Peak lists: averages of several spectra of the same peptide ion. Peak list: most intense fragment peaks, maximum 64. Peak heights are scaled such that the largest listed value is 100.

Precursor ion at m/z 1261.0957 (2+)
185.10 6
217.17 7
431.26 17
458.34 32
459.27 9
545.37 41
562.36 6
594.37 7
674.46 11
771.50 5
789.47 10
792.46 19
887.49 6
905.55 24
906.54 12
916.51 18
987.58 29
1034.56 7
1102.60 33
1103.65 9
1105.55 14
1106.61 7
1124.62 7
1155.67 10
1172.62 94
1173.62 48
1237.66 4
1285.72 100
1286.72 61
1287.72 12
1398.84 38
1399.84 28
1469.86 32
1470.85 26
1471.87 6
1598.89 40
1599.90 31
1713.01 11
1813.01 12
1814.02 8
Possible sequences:
- DSEVDYTIEAILANAQNESPWR (confidence 0.99)
Chemical formula: C109H165N29O40
Calculated monoisotopic mass: 2520.1769 Da
Explained intensity: 87%
Residues the ladder does not order: D1-V4, D5-Y6, T7-I8, A13-N14, Q16-N17, P20-R22
Peaks accounted for:
m/z 458.34: y3
m/z 545.37: y4
m/z 674.46: y5
m/z 916.51: y7
m/z 987.58: y8
m/z 1172.62: y10
m/z 1285.72: y11
m/z 1398.84: y12
m/z 1469.86: y13
m/z 1598.89: y14
m/z 1813.01: y16
m/z 431.26: b4
m/z 771.50: y6-NH3
m/z 1155.67: y10-NH3
m/z 185.10: b2-H2O
m/z 792.46: b7-H2O
m/z 905.55: b8-H2O
m/z 1034.56: b9-H2O
m/z 1105.55: b10-H2O
m/z 459.27: y3+i
m/z 906.54: b8-H2O+i
m/z 1106.61: b10-H2O+i
m/z 1173.62: y10+i
m/z 1286.72: y11+i
m/z 1399.84: y12+i
m/z 1470.85: y13+i
m/z 1599.90: y14+i
m/z 1814.02: y16+i

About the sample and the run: The biological material was derived from Zea mays. Fragmentation was carried out by HCD. The fragment scans are low resolution (about ±0.5 m/z).